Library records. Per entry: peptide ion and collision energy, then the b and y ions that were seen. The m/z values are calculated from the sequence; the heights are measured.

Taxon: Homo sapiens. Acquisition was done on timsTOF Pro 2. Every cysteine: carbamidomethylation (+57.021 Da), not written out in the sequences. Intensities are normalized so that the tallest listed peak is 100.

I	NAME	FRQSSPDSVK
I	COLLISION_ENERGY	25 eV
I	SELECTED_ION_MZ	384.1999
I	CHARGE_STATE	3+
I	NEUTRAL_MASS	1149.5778
Mass  relative abundance  label
246.181  38  y2
304.177  37  b2
333.213  45  y3
432.235  43  b3
448.240  67  y4
502.262  32  y9++
519.267  45  b4
545.293  100  y5
606.299  47  b5
632.325  27  y6
719.357  17  y7
818.379  23  b7

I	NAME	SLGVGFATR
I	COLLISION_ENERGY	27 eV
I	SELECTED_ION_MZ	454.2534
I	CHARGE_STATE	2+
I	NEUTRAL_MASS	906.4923
Mass  relative abundance  label
258.145  17  b3
347.204  6  y3
494.272  35  y4
551.294  54  y5
650.362  15  y6
707.383  100  y7
820.468  11  y8

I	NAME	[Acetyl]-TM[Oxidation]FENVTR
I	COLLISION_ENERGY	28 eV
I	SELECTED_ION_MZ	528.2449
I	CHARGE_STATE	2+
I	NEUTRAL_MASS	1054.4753
Mass  relative abundance  label
276.167  34  y2
375.235  26  y3
438.169  48  b3
489.278  100  y4
567.212  11  b4
618.321  79  y5
681.255  21  b5
765.389  90  y6
912.424  39  y7

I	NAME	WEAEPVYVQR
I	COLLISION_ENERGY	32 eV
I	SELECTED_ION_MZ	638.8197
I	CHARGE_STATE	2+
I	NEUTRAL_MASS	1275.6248
Mass  relative abundance  label
316.129  46  b2
387.166  71  b3
402.246  21  y3
516.209  22  b4
565.309  69  y4
664.378  50  y5
712.330  7  b6
761.430  100  y6
875.393  28  b7
890.473  61  y7
961.510  56  y8
974.462  63  b8
1090.553  45  y9

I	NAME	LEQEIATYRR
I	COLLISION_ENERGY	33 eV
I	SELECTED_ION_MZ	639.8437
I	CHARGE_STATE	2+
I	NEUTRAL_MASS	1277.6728
Mass  relative abundance  label
371.193  75  b3
500.235  89  b4
595.331  51  y4
613.319  100  b5
666.368  58  y5
779.452  49  y6
908.495  68  y7
1036.553  13  y8
1104.568  58  b9

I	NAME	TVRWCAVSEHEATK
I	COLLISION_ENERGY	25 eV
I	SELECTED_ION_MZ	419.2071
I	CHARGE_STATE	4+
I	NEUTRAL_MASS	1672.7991
Mass  relative abundance  label
272.156  66  b4++
293.153  100  y5++
357.224  54  b3
401.190  67  y7++
448.240  52  y4
450.725  81  y8++
486.243  21  y9++
543.304  62  b4
585.299  86  y5
613.790  39  b10++
703.334  22  b5
713.830  45  b12++
714.342  47  y6
774.372  57  b6
801.374  62  y7
900.442  49  y8
971.479  60  y9